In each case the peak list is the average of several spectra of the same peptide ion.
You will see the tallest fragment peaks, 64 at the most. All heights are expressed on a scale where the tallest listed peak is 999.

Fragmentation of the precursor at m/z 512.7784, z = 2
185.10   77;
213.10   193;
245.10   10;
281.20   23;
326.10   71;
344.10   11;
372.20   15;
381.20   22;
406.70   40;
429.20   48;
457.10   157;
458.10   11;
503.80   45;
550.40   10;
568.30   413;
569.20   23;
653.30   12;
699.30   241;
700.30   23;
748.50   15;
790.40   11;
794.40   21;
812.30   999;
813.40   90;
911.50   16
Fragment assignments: 812.30 is y(7); 568.30 is y(5); 699.30 is y(6); 213.10 is b(2); 457.10 is b(4); 813.40 is y(7) M+1; 185.10 is a(2); 326.10 is b(3); 429.20 is a(4); 503.80 is precursor-H2O 2+; 406.70 is y(7) 2+; 700.30 is y(6) M+1; 569.20 is y(5) M+1; 794.40 is y(7)-H2O; 653.30 is b(6); 458.10 is b(4) M+1; 790.40 is b(7)
Best hit: IVLMPVHTD (confidence 0.99)
Elemental formula: C46H77N11O13S
Monoisotopic mass: 1023.5423 Da
Protein: Vitellogenin-2 (VTG2, P02845)
Species: Gallus gallus
Residues the ladder does not order: I1-V2, P5-V6, T8-D9

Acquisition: The material is from Gallus gallus. The spectra were recorded with CID fragmentation. Fragment tolerance: 0.5 m/z.